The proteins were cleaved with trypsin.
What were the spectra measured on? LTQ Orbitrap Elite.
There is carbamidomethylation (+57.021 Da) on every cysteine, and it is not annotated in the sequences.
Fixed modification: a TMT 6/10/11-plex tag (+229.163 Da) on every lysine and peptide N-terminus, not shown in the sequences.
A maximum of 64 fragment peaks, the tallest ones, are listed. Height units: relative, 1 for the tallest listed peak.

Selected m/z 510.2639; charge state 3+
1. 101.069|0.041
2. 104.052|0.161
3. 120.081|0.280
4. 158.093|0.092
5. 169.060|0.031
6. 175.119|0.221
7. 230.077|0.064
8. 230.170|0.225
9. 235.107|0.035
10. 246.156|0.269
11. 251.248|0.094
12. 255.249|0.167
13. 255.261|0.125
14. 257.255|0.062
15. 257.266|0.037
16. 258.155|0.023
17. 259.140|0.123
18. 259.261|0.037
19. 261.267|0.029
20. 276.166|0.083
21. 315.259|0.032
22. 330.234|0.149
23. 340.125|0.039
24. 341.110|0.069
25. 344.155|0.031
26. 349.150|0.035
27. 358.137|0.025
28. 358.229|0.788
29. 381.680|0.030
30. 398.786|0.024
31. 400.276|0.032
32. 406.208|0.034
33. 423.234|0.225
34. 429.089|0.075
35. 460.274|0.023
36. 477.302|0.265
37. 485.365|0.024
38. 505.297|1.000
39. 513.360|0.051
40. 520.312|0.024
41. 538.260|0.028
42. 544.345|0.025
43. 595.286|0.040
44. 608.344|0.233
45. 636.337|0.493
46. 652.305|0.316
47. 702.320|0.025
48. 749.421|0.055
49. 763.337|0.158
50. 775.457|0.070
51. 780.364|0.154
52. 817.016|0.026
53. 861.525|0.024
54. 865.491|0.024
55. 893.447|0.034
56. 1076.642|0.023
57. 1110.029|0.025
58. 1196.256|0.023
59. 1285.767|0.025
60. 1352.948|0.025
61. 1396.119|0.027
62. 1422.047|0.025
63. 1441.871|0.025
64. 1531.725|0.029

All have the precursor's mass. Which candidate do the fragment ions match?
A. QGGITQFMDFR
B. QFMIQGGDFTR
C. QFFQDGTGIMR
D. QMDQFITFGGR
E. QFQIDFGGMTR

Candidate B.

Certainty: confident
Peak assignments:
104.05  M immonium
120.08  F immonium
158.09  y1-NH3
175.12  y1
230.08  GGD internal
230.17  tag ion
258.16  y2-H2O
259.14  y2-NH3
276.17  y2
330.23  a1
358.14  QGGD internal
358.23  b1
381.68  y7-H2O++
406.21  y3-NH3
423.23  y3
477.30  a2
505.30  b2
538.26  y4
595.29  y5
608.34  a3
636.34  b3
652.31  y6
749.42  b4
763.34  y7-NH3
780.36  y7
893.45  y8